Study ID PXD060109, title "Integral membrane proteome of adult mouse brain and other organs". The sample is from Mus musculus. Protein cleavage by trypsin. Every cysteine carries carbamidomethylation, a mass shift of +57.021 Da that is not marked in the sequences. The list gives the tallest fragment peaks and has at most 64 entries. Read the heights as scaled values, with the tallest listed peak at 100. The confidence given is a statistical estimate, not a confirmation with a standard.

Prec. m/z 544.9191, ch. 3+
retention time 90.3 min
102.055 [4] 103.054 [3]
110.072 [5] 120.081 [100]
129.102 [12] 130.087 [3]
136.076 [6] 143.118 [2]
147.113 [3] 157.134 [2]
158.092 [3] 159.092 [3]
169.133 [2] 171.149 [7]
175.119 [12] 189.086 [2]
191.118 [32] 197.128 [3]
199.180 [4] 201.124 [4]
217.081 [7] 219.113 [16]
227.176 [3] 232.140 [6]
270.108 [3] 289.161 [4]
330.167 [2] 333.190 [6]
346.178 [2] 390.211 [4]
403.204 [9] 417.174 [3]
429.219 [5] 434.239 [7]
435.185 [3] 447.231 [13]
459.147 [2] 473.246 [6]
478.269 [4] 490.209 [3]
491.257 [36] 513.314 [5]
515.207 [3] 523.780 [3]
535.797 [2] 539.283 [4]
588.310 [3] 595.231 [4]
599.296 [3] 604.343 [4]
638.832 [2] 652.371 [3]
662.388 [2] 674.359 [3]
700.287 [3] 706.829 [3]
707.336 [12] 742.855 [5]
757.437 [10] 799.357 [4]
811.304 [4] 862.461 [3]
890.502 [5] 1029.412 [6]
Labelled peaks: 120.081 is F immonium | 491.257 is y5 | 191.118 is a2 | 219.113 is b2 | 175.119 is y1 | 434.239 is y4 | 333.190 is y3 | 232.140 is y2 | 473.246 is y5-H2O | 1029.412 is b10 | 604.343 is y6 | 799.357 is b8 | 158.092 is y1-NH3 | 700.287 is b7 | 459.147 is b4
Hits: {"FASEIAGVDDLGTTGR + an aluminium ion in place of three protons (+23.958 Da) (site open)": 0.90}
Protein's organism: Mus musculus; Observed mass: 1631.735 Da